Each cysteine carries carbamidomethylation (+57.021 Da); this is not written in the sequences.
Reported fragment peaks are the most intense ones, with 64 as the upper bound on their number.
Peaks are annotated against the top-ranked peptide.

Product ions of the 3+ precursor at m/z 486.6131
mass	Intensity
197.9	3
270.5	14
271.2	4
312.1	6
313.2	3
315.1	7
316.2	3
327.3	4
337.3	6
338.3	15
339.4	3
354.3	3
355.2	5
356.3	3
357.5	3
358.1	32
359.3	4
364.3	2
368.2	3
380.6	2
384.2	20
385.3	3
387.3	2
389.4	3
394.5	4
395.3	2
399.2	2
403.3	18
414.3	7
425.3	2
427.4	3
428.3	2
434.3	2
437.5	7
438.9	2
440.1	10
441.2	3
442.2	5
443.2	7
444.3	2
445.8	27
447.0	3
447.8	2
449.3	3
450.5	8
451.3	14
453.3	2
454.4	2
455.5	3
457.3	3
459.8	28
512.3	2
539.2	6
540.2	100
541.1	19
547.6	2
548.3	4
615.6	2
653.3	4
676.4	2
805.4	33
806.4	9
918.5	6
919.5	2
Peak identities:
443.2  y3 +FDR(+6)
540.2  y4 +P
270.5  y4++
653.3  y5 +L
364.3  b3 +LHL
548.3  b5 +IA
676.4  b6 +Q
805.4  b7 +E
403.3  b7++
918.5  b8 +L
459.8  b8++
444.3  y3 13C
541.1  y4 13C
806.4  b7 13C
919.5  b8 13C
Possible identities:
#1 LHLIAQELPFDR(+6) (99%)
Molecular formula: C61[13C]6H106N18O18
Intensity explained: 48%
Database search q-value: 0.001
Taxon: Homo sapiens
Order not fixed by the main ion series: L1-L3, I4-A5, F10-R12

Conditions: The sample is from Homo sapiens. Protein cleavage by trypsin. For these measurements the instrument was LTQ Orbitrap Velos and fragmentation was done by CID. Fragment m/z values are accurate only to about 0.5.